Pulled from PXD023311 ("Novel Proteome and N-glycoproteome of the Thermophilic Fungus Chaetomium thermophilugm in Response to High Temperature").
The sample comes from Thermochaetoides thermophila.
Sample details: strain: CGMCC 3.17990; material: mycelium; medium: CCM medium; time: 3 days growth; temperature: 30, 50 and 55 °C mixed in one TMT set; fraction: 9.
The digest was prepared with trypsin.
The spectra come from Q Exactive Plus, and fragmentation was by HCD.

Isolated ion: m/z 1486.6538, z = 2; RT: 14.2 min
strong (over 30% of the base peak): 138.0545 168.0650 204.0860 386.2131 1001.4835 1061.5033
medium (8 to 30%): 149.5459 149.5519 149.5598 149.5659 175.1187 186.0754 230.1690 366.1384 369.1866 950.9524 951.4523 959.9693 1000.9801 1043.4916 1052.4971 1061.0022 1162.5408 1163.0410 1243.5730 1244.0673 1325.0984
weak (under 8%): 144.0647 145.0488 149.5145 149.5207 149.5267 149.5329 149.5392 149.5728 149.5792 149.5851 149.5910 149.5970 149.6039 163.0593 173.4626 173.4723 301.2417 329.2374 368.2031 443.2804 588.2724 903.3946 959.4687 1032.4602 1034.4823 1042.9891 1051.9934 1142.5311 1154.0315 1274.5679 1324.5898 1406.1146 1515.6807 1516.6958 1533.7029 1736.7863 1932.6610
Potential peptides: {"[TMT6plex]-VNSN[Glycan:HexNAc2Hex4]GSVQWESDPNR": "high"}
PTMs: a TMT 6/10/11-plex tag on the N-terminus and an N-glycan of composition HexNAc2Hex4 on N4 | Formula: C117[13C]4H191N26[15N]O59 | Precursor mass error: +1.7 ppm | Backbone bonds with an ion: 7 of 14 | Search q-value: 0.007 | Neutral mass: 2971.293 Da
Interpreted peaks:
175.1187: y1
386.2131: y3
588.2724: y5
903.3946: y7
1274.5679: y11
329.2374: b1
443.2804: b2
368.2031: y3-H2O
369.1866: y3-NH3
1515.6807: b12-NH3
301.2417: a1
138.0545: HexNAc fragment oxonium
144.0647: HexNAc fragment oxonium
168.0650: HexNAc-2H2O oxonium
186.0754: HexNAc-H2O oxonium
204.0860: HexNAc oxonium
366.1384: HexHexNAc oxonium
959.4687: Y0^2
1061.0022: Y1^2
1162.5408: Y2^2
1243.5730: Y3^2
1324.5898: Y4^2
230.1690: cleaved tag
959.9693: Y0^2+i
1516.6958: b12-NH3+i